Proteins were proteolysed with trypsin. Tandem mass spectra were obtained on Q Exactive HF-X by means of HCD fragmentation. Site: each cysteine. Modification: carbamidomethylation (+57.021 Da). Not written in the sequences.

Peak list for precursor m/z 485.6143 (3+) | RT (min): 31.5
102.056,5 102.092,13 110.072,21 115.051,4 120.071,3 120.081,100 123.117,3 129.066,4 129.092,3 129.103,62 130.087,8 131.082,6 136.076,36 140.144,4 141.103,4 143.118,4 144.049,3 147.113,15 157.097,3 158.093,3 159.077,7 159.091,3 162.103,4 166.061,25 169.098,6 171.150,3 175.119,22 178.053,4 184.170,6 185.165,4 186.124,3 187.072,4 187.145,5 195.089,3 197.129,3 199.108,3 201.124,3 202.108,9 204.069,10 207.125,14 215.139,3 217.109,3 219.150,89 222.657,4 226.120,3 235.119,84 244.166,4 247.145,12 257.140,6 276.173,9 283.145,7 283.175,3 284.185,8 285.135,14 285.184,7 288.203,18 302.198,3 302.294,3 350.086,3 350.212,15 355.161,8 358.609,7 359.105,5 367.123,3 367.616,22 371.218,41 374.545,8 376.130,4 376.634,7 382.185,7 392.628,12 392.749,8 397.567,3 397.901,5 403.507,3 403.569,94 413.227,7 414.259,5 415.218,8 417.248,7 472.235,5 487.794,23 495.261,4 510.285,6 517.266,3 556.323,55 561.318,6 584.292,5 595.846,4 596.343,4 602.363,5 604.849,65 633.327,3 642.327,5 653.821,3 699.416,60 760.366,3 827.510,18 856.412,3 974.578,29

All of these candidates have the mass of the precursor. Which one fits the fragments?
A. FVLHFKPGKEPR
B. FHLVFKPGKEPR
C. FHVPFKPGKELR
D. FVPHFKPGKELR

Choose D, FVPHFKPGKELR. How many b and y ions match? 3 for A, 2 for B, 11 for C and 13 for D.

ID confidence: 99%
Fragment matches: 102.06 is immonium E; 110.07 is immonium H; 120.08 is immonium F; 158.09 is y1-17; 175.12 is y1; 186.12 is int. GK; 197.13 is int. VP; 207.13 is int. PH-28; 219.15 is a2; 235.12 is int. PH; 247.15 is b2; 257.14 is int. HF-28; 276.17 is int. FK; 283.18 is int. KPG; 285.14 is int. HF; 288.20 is y2; 350.21 is y6(2+); 371.22 is y9(3+); 382.19 is int. PHF; 403.57 is y10(3+); 413.23 is int. HFK; 414.26 is y7(2+); 417.25 is y3; 487.79 is y8(2+); 510.29 is int. PHFK; 556.32 is y9(2+); 595.85 is y10-18(2+); 596.34 is y10-18(2+)+i; 602.36 is y5; 604.85 is y10(2+); 699.42 is y6; 827.51 is y7; 974.58 is y8